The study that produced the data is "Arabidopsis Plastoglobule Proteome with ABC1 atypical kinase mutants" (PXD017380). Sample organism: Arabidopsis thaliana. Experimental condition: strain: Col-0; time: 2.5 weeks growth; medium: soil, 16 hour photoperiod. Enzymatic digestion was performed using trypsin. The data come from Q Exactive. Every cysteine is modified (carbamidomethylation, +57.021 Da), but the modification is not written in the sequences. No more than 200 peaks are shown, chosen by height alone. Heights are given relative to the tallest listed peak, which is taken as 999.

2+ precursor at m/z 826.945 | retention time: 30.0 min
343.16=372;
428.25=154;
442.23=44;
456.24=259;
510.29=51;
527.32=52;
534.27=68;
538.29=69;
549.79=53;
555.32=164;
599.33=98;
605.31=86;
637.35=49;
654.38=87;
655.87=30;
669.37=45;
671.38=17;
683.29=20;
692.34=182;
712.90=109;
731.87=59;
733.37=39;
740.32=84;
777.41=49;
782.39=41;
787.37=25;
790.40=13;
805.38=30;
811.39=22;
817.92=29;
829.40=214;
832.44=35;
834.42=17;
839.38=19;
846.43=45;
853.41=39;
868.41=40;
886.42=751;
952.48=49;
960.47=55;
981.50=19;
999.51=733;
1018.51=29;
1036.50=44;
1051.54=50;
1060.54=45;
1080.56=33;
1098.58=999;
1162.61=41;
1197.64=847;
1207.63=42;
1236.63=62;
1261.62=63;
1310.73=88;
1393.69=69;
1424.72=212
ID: VENIVVIGHSACGGIK
Conf.: 0.99
PTMs: only the fixed ones
Chemical formula: C71H121N21O22S
Explained intensity: 82%
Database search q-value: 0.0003
Peak identities: {"1098.58": "y11", "1197.64": "y12", "886.42": "y9", "999.51": "y10", "343.16": "b3", "456.24": "b4", "829.40": "y8", "692.34": "y7", "555.32": "b5", "428.25": "a4", "712.90": "y14++", "599.33": "y12++", "1310.73": "y13", "654.38": "b6", "605.31": "y6", "1393.69": "b14", "538.29": "b5-NH3", "534.27": "y5", "1261.62": "b12-H2O", "549.79": "y11++", "527.32": "a5", "777.41": "y15++", "637.35": "b6-NH3", "868.41": "y9-H2O", "1080.56": "y11-H2O", "655.87": "y13++", "811.39": "y8-H2O", "981.50": "y10-H2O"}